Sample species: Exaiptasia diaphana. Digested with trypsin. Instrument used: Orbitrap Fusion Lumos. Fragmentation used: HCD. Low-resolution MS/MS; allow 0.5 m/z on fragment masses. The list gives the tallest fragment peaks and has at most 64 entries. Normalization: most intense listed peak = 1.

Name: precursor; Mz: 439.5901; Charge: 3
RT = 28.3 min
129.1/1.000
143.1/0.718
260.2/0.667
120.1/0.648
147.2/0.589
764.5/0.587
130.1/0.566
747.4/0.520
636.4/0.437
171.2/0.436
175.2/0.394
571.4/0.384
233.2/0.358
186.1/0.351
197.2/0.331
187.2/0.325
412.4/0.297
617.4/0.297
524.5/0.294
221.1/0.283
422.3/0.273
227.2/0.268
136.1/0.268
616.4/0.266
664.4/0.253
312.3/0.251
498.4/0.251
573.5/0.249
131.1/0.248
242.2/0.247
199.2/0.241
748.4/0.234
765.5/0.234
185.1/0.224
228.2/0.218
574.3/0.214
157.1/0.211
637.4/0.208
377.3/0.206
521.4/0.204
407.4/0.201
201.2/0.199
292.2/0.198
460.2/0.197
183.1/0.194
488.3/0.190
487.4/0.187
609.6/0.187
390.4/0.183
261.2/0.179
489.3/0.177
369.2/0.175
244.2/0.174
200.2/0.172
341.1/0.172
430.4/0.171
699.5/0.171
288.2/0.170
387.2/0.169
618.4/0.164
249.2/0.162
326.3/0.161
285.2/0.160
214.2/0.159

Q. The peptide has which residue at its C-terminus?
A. Lysine, i.e. K.

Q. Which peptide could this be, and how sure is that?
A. VAVGQYKPVDLK
Confidence in the match: very high, 99%

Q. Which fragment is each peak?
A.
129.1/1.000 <y(1)-H2O>
143.1/0.718 <a(2)>
260.2/0.667 <y(2)>
120.1/0.648 <none>
147.2/0.589 <y(1)>
764.5/0.587 <none>
130.1/0.566 <none>
747.4/0.520 <none>
636.4/0.437 <none>
171.2/0.436 <b(2)>
175.2/0.394 <none>
571.4/0.384 <y(5)>
233.2/0.358 <none>
186.1/0.351 <none>
197.2/0.331 <none>
187.2/0.325 <none>
412.4/0.297 <none>
617.4/0.297 <none>
524.5/0.294 <y(9)^2+>
221.1/0.283 <none>
422.3/0.273 <b(8)^2+>
227.2/0.268 <none>
136.1/0.268 <Y immonium>
616.4/0.266 <none>
664.4/0.253 <none>
312.3/0.251 <none>
498.4/0.251 <none>
573.5/0.249 <none>
131.1/0.248 <none>
242.2/0.247 <a(3) or y(2)-H2O>
199.2/0.241 <none>
748.4/0.234 <none>
765.5/0.234 <none>
185.1/0.224 <none>
228.2/0.218 <none>
574.3/0.214 <none>
157.1/0.211 <none>
637.4/0.208 <none>
377.3/0.206 <none>
521.4/0.204 <none>
407.4/0.201 <none>
201.2/0.199 <none>
292.2/0.198 <none>
460.2/0.197 <none>
183.1/0.194 <none>
488.3/0.190 <none>
487.4/0.187 <none>
609.6/0.187 <y(11)^2+>
390.4/0.183 <none>
261.2/0.179 <none>
489.3/0.177 <none>
369.2/0.175 <none>
244.2/0.174 <none>
200.2/0.172 <none>
341.1/0.172 <none>
430.4/0.171 <none>
699.5/0.171 <y(6)>
288.2/0.170 <none>
387.2/0.169 <none>
618.4/0.164 <none>
249.2/0.162 <none>
326.3/0.161 <none>
285.2/0.160 <none>
214.2/0.159 <none>

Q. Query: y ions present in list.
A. y1, y2, y5, y6, y9 and y11.

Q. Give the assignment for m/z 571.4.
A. The ion observed at m/z 571.4 is y(5). It represents the last 5 residues (PVDLK), charge 1+.

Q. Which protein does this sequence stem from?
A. Sushi, von Willebrand factor type A, EGF and pentraxin domain-containing protein 1-like (A0A913XUJ7), residues 484 to 495.